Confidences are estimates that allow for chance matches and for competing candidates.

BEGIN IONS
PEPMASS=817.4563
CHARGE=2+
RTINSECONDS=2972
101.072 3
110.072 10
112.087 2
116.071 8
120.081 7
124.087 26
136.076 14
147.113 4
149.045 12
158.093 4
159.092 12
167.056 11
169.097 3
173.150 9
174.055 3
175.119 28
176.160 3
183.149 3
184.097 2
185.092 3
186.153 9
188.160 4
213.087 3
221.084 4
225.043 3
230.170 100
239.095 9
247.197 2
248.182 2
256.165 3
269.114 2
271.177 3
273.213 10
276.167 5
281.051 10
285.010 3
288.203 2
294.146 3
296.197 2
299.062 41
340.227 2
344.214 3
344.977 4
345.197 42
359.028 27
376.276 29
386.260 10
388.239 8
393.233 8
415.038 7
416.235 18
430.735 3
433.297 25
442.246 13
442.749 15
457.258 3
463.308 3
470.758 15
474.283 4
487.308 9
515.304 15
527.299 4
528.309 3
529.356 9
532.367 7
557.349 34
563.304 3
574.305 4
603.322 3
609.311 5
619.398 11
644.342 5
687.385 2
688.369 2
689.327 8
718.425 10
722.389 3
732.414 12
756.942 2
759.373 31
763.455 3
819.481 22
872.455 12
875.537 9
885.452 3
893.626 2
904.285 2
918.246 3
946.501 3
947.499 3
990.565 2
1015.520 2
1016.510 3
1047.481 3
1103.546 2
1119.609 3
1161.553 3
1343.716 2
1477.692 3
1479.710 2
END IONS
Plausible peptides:
1) (+229.16)-DAVEDLE(+14.02)SVGK(+229.16) [0.90]
Calculated mass: 1632.8976 Da | Mass error: +0.3 ppm | Matched intensity: 37% | Cleavages seen: 10 of 10 | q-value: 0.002 | Protein match: Dermcidin (DCD, P81605) | Protein positions: 86-96 | Precursor neutral mass: 1632.898 Da | Order taken from the database: none
Ion assignments: 230.170 is whole tag; 345.197 is b1; 376.276 is y1; 388.239 is a2; 416.235 is b2; 433.297 is y2; 487.308 is a3; 515.304 is b3; 532.367 is y3; 619.398 is y4; 644.342 is b4; 759.373 is b5; 872.455 is b6; 875.537 is y6; 990.565 is y7; 1015.520 is b7; 1119.609 is y8

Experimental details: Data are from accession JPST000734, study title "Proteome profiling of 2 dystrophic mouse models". organism=Mus musculus. Sample conditions: strain: C57BL/6 background; material: tibialis anterior muscle; health: mixed: healthy and Duchenne muscular dystrophy models; time: 80 weeks of age; multiplexed genotypes: wild type, mdx, mdx52 (3 mice each); fraction: IEF fraction 14. Digestion: trypsin. The peptide ions were fragmented by HCD; the mass spectrometer was Q Exactive.